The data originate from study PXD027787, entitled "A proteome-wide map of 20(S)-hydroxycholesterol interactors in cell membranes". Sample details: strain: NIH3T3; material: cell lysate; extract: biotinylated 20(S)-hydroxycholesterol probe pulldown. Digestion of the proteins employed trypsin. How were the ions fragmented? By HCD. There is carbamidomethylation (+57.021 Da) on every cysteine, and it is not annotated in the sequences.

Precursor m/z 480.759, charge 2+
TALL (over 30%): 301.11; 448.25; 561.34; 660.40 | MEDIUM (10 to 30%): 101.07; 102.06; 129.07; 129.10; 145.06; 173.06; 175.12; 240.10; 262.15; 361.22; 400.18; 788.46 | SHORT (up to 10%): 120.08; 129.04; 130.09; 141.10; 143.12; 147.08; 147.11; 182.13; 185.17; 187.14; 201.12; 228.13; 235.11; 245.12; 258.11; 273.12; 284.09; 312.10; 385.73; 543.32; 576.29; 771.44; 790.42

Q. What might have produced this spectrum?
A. (carb)-EQVLSVSR
Match probability: 90%

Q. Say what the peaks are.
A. imm Q (101.07); imm E (102.06); a1 (145.06); b1 (173.06); y1 (175.12); int LS (201.12); int QV (228.13); y2-NH3 (245.12); y2 (262.15); a2 (273.12); b2-NH3 (284.09); b2 (301.11); y3 (361.22); y7-H2O^2 (385.73); b3 (400.18); y4 (448.25); y5-H2O (543.32); y5 (561.34); y6 (660.40); y7-NH3 (771.44); y7 (788.46)

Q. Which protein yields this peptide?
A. Lysosome-associated membrane glycoprotein 2 (Lamp2, P17047), residues 339 to 346.

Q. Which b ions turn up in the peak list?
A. b1, b2 and b3.

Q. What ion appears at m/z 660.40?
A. Ion: y6. m/z: 660.40. Corresponds to the last 6 residues (VLSVSR), charge 1+.

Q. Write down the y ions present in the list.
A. y1, y2, y3, y4, y5, y6 and y7.